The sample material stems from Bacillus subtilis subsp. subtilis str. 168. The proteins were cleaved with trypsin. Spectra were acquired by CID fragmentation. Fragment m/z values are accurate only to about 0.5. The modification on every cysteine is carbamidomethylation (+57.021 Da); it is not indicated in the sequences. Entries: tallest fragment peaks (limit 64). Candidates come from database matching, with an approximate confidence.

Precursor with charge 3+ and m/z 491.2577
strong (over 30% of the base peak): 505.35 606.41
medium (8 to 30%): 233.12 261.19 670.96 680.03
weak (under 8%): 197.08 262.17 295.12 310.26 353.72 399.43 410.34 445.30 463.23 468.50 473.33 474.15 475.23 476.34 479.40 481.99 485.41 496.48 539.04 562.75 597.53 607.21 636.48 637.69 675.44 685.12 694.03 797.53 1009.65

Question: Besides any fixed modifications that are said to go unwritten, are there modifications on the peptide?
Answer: None to report.

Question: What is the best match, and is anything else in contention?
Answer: LFSDPDTWHILK
Posterior probability: 0.99
Could also be: none in contention

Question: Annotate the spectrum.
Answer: 606.41 = y10 2+ | 505.35 = y8 2+ | 680.03 = y11 2+ | 233.12 = a2 | 670.96 = y11-H2O 2+ | 261.19 = b2 | 562.75 = y9 2+ | 445.30 = b4-H2O | 463.23 = b4 | 399.43 = y6 2+ | 797.53 = y6 | 1009.65 = y8

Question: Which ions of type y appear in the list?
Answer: y6, y8, y9, y10 and y11.

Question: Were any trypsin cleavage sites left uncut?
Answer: No, none.

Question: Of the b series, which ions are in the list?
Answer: b2 and b4.